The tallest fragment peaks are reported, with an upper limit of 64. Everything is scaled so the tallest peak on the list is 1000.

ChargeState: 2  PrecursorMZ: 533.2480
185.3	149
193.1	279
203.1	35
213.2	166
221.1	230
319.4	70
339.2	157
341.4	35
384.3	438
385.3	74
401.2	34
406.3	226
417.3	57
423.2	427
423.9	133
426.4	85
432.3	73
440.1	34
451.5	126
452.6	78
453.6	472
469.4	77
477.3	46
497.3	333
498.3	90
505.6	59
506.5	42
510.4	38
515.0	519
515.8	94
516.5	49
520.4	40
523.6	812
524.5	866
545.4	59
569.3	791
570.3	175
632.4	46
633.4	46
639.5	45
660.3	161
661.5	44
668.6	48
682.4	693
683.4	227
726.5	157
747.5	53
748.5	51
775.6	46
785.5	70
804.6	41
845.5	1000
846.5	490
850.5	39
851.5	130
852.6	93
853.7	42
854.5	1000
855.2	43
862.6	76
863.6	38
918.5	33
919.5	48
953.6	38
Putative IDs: {"GYYIYSGDK": "almost certain"}
Modifications: none | Chemical formula: C50H68N10O16 | Theoretical neutral mass: 1064.4815 Da | Intensity explained: 55% | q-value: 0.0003 | Observed mass: 1064.481 Da
Fragment annotation:
319.4 → y3 +GDK
406.3 → y4 +S
569.3 → y5 +Y
682.4 → y6 +I
845.5 → y7 +Y
423.2 → y7++
221.1 → b2 +GY
384.3 → b3 +Y
497.3 → b4 +I
660.3 → b5 +Y
747.5 → b6 +S
919.5 → b8 +GD
203.1 → b2-H2O
193.1 → a2
632.4 → a5
524.5 → p-H2O++
385.3 → b3 isotope
498.3 → b4 isotope
570.3 → y5 isotope
661.5 → b5 isotope
683.4 → y6 isotope
846.5 → y7 isotope

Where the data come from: The study's record names Bathymodiolus thermophilus and Bathymodiolus azoricus. The sample: material: gill tissue. The protease here was trypsin. The fragment scans are low resolution (about ±0.5 m/z).